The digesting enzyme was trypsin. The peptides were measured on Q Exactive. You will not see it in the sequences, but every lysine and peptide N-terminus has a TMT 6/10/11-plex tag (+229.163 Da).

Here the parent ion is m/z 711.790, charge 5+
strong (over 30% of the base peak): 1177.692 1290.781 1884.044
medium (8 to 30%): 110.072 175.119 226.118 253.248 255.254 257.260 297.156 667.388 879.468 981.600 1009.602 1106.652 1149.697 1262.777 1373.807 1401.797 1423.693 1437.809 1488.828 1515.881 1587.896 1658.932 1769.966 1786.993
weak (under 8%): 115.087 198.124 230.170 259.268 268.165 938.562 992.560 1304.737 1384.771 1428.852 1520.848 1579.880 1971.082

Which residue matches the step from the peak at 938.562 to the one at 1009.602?
A difference of 71.040 is observed; it matches alanine (A), residue mass 71.037.

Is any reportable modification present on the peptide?
Yes, oxidation on M12 and oxidation on M13.

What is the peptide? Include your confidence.
GDRLPLGAPALM[Oxidation]M[Oxidation]SPQAVSPGLVRPDLLHER
How sure: 99%

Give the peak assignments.
* 1177.69 = b10
* 1290.78 = b11
* 1884.04 = y17
* 1149.70 = a10
* 1009.60 = b8
* 1658.93 = y15
* 1437.81 = b12
* 1262.78 = a11
* 1373.81 = b12-CH4SO
* 667.39 = y5
* 1106.65 = b9
* 175.12 = y1
* 1488.83 = y13
* 226.12 = internal PQ
* 1401.80 = y12
* 1587.90 = y14
* 981.60 = a8
* 297.16 = internal PQA
* 1769.97 = y16-NH3
* 110.07 = imm. H
* 1786.99 = y16
* 879.47 = y7
* 1384.77 = y12-NH3
* 230.17 = tag ion
* 938.56 = b7
* 1971.08 = y18
* 198.12 = internal PQ-CO
* 1520.85 = b13-CH4SO
* 1304.74 = y11
* 268.17 = internal PLG

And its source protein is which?
Oil body-associated protein 2A (KIW84_015179, A0A9D5BQ22, Pisum sativum), residues 162 to 192.

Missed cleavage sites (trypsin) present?
1, on the C-terminal side of R3.

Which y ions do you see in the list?
y1, y5, y7, y11, y12, y13, y14, y15, y16, y17 and y18.